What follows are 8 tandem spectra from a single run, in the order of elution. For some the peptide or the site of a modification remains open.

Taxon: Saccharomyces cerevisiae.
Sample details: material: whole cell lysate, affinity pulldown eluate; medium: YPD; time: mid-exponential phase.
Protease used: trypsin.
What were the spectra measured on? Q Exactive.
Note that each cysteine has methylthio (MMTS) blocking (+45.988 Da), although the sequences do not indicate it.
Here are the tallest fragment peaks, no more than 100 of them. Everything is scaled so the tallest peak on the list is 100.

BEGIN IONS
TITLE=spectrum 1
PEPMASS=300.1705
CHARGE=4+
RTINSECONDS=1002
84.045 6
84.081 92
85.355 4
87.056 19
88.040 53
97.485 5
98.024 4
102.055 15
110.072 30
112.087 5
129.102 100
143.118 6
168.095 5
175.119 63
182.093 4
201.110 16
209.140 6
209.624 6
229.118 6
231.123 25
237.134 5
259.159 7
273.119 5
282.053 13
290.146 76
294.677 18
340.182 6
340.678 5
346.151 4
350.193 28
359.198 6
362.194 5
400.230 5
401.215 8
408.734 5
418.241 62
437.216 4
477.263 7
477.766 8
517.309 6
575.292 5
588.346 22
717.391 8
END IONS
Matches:
#1 NKHVEAVKDR isolated at M+2 - 99%
Bond coverage: 8 of 9
Protein match: ATP synthase subunit 4, mitochondrial (ATP4, P05626)
Precursor neutral mass: 1196.653 Da (M+2 peak)
Marked peaks:
84.05: imm. E-18
84.08: imm. K-17
87.06: a1
88.04: imm. D
102.06: imm. E
110.07: imm. H
112.09: imm. R-17
175.12: y1
182.09: b3-17^2+
201.11: y3-17^2+
209.14: int. HV-28
209.62: y3^2+
229.12: int. VE
237.13: int. HV
259.16: y4^2+
273.12: y2-17
290.15: y2
294.68: y5^2+
340.18: b6^2+
350.19: y6-18^2+
359.20: y6^2+
362.19: b3-18
400.23: y3-18
401.22: y3-17
408.73: y7^2+
418.24: y3
437.22: int. HVEA
477.26: y8^2+
477.77: y8^2+ M+1
517.31: y4
588.35: y5
717.39: y6

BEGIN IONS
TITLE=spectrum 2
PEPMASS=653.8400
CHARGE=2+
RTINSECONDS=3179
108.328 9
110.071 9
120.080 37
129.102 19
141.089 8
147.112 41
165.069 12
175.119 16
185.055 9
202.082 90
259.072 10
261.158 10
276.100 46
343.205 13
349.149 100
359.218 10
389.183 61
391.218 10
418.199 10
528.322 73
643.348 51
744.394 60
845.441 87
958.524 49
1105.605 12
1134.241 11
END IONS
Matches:
#1 SNFLTTN[+0.9840]GKPAR - 99%
Error: -1.7 ppm
Bond coverage: 8 of 11
Protein match: Alpha-1,2-mannosyltransferase MNN2 (MNN2, P38069)
Precursor neutral mass: 1305.665 Da
Marked peaks:
120.08: imm. F
175.12: y1
185.06: b2-17
202.08: b2
261.16: int. FL
343.21: y3
349.15: b3
528.32: y5
643.35: y6
744.39: y7
845.44: y8
958.52: y9
1105.61: y10

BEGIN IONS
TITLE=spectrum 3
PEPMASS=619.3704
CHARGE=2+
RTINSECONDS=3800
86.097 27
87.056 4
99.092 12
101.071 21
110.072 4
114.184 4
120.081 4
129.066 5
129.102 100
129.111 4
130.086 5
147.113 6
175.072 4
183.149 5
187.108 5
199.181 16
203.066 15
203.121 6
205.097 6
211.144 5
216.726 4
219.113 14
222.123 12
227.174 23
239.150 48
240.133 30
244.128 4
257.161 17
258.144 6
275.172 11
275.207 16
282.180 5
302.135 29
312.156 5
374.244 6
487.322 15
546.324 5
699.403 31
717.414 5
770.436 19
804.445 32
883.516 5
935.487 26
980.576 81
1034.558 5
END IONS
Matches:
#1 KQPIAPDVLQK isolated at M+1 - 99%
Bond coverage: 7 of 10
Protein match: Bud site selection protein 4 (BUD4, P47136)
Precursor neutral mass: 1236.726 Da (M+1 peak)
Marked peaks:
86.10: imm. L/I
101.07: imm. Q
129.10: y1-18
130.09: y1-17
147.11: y1
183.15: int. PI-28
211.14: int. PI
239.15: b2-18
240.13: b2-17
257.16: b2
258.14: y2-17
275.17: y2
282.18: int. PIA
312.16: int. PDV
487.32: y4
699.40: y6
770.44: y7
883.52: y8
980.58: y9

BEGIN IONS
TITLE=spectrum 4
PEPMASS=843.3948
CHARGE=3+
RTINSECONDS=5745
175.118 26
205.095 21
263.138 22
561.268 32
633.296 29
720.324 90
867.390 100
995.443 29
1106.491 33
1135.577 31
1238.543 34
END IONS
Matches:
#1 FGENIKEVHSFDQQFSNESGAR isolated at M+2 - 90%
Bond coverage: 8 of 21
Protein match: Midasin (MDN1, Q12019)
Precursor neutral mass: 2527.163 Da (M+2 peak)
Marked peaks:
175.12: y1
205.10: b2
561.27: b5
633.30: y6
720.32: y7
867.39: y8
995.44: y9
1106.49: y10-17
1238.54: y11

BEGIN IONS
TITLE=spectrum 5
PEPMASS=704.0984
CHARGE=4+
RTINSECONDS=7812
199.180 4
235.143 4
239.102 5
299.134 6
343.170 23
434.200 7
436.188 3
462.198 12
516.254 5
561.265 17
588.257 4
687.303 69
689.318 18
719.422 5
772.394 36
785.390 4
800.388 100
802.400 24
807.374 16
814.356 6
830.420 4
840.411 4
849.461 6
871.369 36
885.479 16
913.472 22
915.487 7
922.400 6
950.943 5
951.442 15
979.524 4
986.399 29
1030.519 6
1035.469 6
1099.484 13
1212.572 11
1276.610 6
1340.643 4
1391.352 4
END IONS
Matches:
#1 RAN[+0.9840]GETGIIPSNYVQLIDGPEEM[+15.9949]HR - 90%
Error: +6.9 ppm
Bond coverage: 11 of 24
Protein match: High osmolarity signaling protein SHO1 (SHO1, P40073)
Precursor neutral mass: 2812.364 Da
Marked peaks:
299.13: int. PSN
343.17: b3
436.19: y7^2+
462.20: int. PSNY
561.27: int. PSNYV
588.26: y4
687.30: b7
772.39: a8
800.39: b8
807.37: y7-64
814.36: y6
871.37: y7
885.48: a9
913.47: b9
922.40: y8-64
950.94: y16^2+
986.40: y8
1099.48: y9
1212.57: y10
1340.64: y11

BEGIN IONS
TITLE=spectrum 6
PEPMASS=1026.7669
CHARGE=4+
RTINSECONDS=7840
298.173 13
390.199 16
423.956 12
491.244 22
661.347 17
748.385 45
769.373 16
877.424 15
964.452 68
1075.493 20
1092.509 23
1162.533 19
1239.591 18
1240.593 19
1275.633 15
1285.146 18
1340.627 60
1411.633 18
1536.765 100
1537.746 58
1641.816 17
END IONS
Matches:
#1 VAPAENNIALHFHNLPTPVSNTQTPVTFQSESGLTGGEK isolated at M+1 - 65%
#2 VAPAENNIALHFHN[+0.9840]LPTPVSNTQTPVTFQSESGLTGGEK - 5%
#3 VAPAEN[+0.9840]NIALHFHNLPTPVSNTQTPVTFQSESGLTGGEK - 5%
#4 VAPAENNIALHFHNLPTPVSN[+0.9840]TQTPVTFQSESGLTGGEK - 5%
#5 anything else - 20%
Either deamidation, or the instrument picked a heavier isotope.
Protein match: Uncharacterized protein YOL036W (YOL036W, Q08206)
Precursor neutral mass: 4103.038 Da (M+1 peak)
Marked peaks (best match):
298.17: int. TPV
390.20: y4
491.24: y5
661.35: y7
748.39: y8
877.42: y9
964.45: y10
1075.49: y11-17
1092.51: y11
1239.59: y12
1240.59: y12 M+1
1275.63: b24-17^2+
1340.63: y13
1536.77: y15

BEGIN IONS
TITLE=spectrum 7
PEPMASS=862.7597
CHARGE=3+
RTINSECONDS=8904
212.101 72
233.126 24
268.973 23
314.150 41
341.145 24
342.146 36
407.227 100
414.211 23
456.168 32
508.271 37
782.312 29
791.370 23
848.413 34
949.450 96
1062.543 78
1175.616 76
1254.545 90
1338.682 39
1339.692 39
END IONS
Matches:
#1 PNEDNILEWHYIITGPADTPYK - 90%
Error: +5.2 ppm
Bond coverage: 11 of 21
Protein match: Ubiquitin-conjugating enzyme E2 6 (UBC6, P33296)
Precursor neutral mass: 2585.257 Da
Marked peaks:
212.10: b2
341.15: b3
407.23: y3
414.21: int. HYI
456.17: b4
508.27: y4
791.37: y7
848.41: y8
949.45: y9
1062.54: y10
1175.62: y11
1338.68: y12
1339.69: y12 M+1

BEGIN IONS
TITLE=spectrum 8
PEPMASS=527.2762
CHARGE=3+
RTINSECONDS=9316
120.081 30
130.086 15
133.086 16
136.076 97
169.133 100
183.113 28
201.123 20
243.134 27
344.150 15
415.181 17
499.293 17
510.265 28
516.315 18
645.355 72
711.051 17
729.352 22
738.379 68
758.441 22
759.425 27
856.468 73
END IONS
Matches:
#1 EVDAIEYLEQQLK isolated at M+2 - 90%
Bond coverage: 5 of 12
Protein match: Calcium permeable stress-gated cation channel 1 (CSC1, Q06538)
Precursor neutral mass: 1578.807 Da (M+2 peak)
Marked peaks:
130.09: y1-17
136.08: imm. Y
201.12: a2
243.13: int. IE
344.15: b3
415.18: b4
499.29: y4-17
510.27: b5-18
516.32: y4
645.36: y5
758.44: y6